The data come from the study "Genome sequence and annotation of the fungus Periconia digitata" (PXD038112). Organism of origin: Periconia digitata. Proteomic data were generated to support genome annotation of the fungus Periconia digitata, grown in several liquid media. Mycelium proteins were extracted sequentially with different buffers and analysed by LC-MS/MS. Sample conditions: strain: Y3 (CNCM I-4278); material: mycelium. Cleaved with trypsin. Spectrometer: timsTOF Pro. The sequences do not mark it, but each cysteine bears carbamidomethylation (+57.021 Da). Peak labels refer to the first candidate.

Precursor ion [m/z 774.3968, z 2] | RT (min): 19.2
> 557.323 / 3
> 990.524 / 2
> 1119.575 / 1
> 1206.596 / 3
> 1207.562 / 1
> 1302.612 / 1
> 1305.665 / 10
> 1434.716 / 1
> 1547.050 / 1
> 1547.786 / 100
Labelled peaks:
557.323,y5
990.524,y9
1119.575,y10
1206.596,y11
1305.665,y12
1434.716,y13
1302.612,b12
1547.786,precursor
Call: LEVSESSMKPVDVK
Certainty: high, 99%
Elemental formula: C66H114N16O24S
Calculated mass: 1546.7913 Da
Precursor error: -7.9 ppm
Intensity explained: 98%
Backbone bonds with an ion: 7 of 13
Protein match: UDP-galactopyranose mutase (PDIGIT_LOCUS7641, A0A9W4XN45)
Species: Periconia digitata
Observed mass: 1546.779 Da
Cleavage: one end was not made by the enzyme
Order not fixed by the main ion series: S6-K9, P10-D12, V13-K14